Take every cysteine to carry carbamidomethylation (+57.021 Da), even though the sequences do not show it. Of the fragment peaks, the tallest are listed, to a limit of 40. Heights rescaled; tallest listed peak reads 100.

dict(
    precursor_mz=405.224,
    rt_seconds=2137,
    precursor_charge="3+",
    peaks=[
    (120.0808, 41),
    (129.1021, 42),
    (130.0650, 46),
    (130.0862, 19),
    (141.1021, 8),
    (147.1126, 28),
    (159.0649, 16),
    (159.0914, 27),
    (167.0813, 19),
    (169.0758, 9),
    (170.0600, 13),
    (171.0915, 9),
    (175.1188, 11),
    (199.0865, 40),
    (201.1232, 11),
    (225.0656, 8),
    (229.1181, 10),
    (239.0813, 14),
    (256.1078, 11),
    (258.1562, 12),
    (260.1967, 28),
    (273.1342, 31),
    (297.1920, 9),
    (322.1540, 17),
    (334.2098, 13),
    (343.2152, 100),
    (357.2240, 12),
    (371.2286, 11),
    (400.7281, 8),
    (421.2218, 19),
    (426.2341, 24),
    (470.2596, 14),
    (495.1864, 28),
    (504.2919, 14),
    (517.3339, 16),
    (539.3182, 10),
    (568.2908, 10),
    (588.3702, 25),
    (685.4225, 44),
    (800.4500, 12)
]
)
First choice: NWLDPAKEIK 0.99
Modified residues: none
Monoisotopic mass: 1212.6503 Da
Explained intensity: 56%
Cleavages seen: 6 of 9
Matched peaks: 343.2152 -> y6^2, 685.4225 -> y6, 129.1021 -> y1-H2O, 273.1342 -> a2, 260.1967 -> y2, 147.1126 -> y1, 159.0914 -> imm(W), 588.3702 -> y5, 426.2341 -> int(PAKE), 130.0862 -> y1-NH3, 517.3339 -> y4, 334.2098 -> y6-H2O^2, 800.4500 -> y7, 201.1232 -> int(LD-CO), 371.2286 -> y3-H2O, 229.1181 -> int(LD), 539.3182 -> int(PAKEI), 297.1920 -> int(PAK), 400.7281 -> y7^2

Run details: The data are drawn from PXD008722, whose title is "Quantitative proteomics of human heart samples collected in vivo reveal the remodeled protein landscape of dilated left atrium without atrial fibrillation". The sample derives from Homo sapiens. Sample details: material: right atrium biopsy; clinical group: mitral valve regurgitation; fraction: 1. Enzyme used for proteolysis: trypsin. Spectra were recorded on Q Exactive using HCD fragmentation.